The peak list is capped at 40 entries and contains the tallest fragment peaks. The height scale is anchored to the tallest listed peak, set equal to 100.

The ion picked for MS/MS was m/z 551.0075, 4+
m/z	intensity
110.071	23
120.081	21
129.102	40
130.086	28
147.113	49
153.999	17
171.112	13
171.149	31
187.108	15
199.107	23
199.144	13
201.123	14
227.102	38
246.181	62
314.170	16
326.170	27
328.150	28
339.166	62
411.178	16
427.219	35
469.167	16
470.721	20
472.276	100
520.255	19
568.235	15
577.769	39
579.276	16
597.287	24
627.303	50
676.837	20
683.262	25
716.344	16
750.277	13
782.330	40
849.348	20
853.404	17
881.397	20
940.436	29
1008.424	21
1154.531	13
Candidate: TPEVTC[+119.0041]VVVDVSHEDPEVK, probable, 85%; anything else, unlikely, 15%
Elemental formula: C92H149N23O35S2
Precursor mass error: -0.9 ppm
Intensity explained: 75%
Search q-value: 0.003
Observed mass: 2200.001 Da
Order not fixed by the main ion series: T1-P2, T5-C6, E14-D15, P16-E17
Matched peaks:
147.113,y1+
246.181,y2+
472.276,y4+
716.344,y6+
853.404,y7+
940.436,y8+
470.721,y8++
520.255,y9++
1154.531,y10+
577.769,y10++
627.303,y11++
676.837,y12++
199.107,b2+
328.150,b3+
427.219,b4+
750.277,b6+
849.348,b7+
129.102,y1-H2O+
130.086,y1-NH3+
171.112,a2+
171.149,int. VV-CO
187.108,int. VS
199.144,int. VV
201.123,int. VT
227.102,int. PE
314.170,int. VVD
326.170,int. PEV
469.167,int. SHED
110.071,imm(H)

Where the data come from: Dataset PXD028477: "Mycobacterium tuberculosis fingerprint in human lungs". The study's record names Homo sapiens and Mycobacterium tuberculosis H37Rv. Conditions of this sample: material: exhaled breath condensate; extract: total protein, trypsin digest. Enzyme: trypsin. MS/MS acquired on Q Exactive HF-X.